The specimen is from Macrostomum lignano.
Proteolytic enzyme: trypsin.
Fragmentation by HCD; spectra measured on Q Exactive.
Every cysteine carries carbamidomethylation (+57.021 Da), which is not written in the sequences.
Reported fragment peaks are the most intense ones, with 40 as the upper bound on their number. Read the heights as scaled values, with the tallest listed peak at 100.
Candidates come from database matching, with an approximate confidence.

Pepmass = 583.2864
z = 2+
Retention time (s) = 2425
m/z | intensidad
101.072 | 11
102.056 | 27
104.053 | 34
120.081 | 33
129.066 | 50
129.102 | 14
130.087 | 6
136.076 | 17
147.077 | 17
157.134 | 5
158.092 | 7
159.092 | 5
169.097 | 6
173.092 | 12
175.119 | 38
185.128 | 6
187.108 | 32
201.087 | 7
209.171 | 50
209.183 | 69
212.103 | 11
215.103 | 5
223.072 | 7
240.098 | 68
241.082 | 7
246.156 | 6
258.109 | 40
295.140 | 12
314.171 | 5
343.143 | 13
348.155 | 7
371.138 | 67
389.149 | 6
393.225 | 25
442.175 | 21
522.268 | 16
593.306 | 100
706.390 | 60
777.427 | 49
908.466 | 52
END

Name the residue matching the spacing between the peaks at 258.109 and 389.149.
The residue mass of methionine (M) is 131.040, which matches the gap of 131.040.

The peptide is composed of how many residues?
Residues: 10.

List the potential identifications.
#1 EQMAIAEFAR: near certain

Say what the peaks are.
ion	m/z
Imm-Q	101.072
a1	102.056
Imm-M	104.053
Imm-F	120.081
internal AI-CO	157.134
y1-NH3	158.092
internal AE-CO	173.092
y1	175.119
internal AI	185.128
internal AE	201.087
b2-H2O	240.098
b2-NH3	241.082
y2	246.156
b2	258.109
internal IAE	314.171
internal AEF	348.155
b3-H2O	371.138
b3	389.149
y3	393.225
b4-H2O	442.175
y4	522.268
y5	593.306
y6	706.390
y7	777.427
y8	908.466

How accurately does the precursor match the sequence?
The calculated m/z comes out at 583.2871, for an error of -1.3 ppm.